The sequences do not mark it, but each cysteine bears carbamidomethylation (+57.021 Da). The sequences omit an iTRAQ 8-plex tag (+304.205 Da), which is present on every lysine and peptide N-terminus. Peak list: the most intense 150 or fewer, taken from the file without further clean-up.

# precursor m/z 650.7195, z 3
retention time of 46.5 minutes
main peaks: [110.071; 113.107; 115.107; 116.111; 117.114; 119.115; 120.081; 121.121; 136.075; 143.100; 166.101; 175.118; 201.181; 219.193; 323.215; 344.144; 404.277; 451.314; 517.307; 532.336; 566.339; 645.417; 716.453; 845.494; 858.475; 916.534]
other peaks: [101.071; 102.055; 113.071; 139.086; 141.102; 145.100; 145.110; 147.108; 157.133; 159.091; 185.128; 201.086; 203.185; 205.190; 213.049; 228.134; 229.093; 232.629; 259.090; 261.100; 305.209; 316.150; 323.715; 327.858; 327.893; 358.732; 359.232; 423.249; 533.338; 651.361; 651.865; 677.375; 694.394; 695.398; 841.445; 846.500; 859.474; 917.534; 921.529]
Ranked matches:
1) VQIAEAINLQDK (high)
Mods: only the fixed ones; Mass error: -2.1 ppm; Explained intensity: 55%; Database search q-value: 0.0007; Order not shown by the fragments: N8-L9
Assigned peaks: reporter ion = 113.107; reporter ion = 117.114; reporter ion = 115.107; reporter ion = 121.121; reporter ion = 116.111; reporter ion = 119.115; y1 = 451.314; b1 = 404.277; b2 = 532.336; b4 = 716.453; b6 = 916.534; y2 = 566.339; b5 = 845.494; b3 = 645.417; y3-NH3 = 677.375; imm. Q = 101.071; cleaved tag = 305.209; y3 = 694.394; b6 M+1 = 917.534; b5 M+1 = 846.500; imm. E = 102.055; b2 M+1 = 533.338; y5 = 921.529; y3 M+1 = 695.398

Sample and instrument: Peptides were produced with trypsin as the protease. Spectrometer: Q Exactive.